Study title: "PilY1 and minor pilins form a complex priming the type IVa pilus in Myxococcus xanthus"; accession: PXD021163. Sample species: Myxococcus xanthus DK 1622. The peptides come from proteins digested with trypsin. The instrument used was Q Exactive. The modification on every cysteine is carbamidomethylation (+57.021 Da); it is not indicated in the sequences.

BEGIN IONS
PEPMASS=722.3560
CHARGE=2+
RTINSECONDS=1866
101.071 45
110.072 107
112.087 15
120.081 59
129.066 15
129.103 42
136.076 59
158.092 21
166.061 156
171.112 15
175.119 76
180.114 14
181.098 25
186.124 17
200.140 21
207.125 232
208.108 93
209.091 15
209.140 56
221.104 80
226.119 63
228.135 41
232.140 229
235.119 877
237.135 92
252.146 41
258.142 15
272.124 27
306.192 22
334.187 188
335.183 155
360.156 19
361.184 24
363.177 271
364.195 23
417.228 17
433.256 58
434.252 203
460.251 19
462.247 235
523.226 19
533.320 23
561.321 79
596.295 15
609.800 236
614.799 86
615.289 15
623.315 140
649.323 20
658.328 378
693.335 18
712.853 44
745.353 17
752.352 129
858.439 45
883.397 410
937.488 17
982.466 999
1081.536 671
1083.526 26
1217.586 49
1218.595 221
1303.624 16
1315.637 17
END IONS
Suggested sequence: GAPHVVMEYVEGR
Probability correct: 99%
Theoretical neutral mass: 1442.6976 Da | Error: -0.1 ppm | Explained intensity: 87% | Bonds covered: 11 of 12 | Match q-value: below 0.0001 | Organism: Myxococcus xanthus | Order not fixed by the main ion series: G1-A2
Annotation:
| m/z | ion |
|---|---|
| 101.071 | a2 |
| 110.072 | Imm-H |
| 112.087 | Imm-R-NH3 |
| 129.066 | b2 |
| 136.076 | Imm-Y |
| 158.092 | y1-NH3 |
| 175.119 | y1 |
| 207.125 | internal PH-CO |
| 208.108 | b3-H2O |
| 209.140 | internal HV-CO |
| 226.119 | b3 |
| 232.140 | y2 |
| 235.119 | internal PH |
| 237.135 | internal HV |
| 334.187 | internal PHV |
| 335.183 | a4 |
| 361.184 | y3 |
| 363.177 | b4 |
| 433.256 | internal PHVV |
| 434.252 | a5 |
| 460.251 | y4 |
| 462.247 | b5 |
| 523.226 | internal VMEY |
| 533.320 | a6 |
| 561.321 | b6 |
| 609.800 | y10^2+ |
| 623.315 | y5 |
| 649.323 | y11-H2O^2+ |
| 658.328 | y11^2+ |
| 693.335 | internal PHVVME |
| 752.352 | y6 |
| 883.397 | y7 |
| 982.466 | y8 |
| 1081.536 | y9 |
| 1083.526 | b10 |
| 1218.595 | y10 |
| 1315.637 | y11 |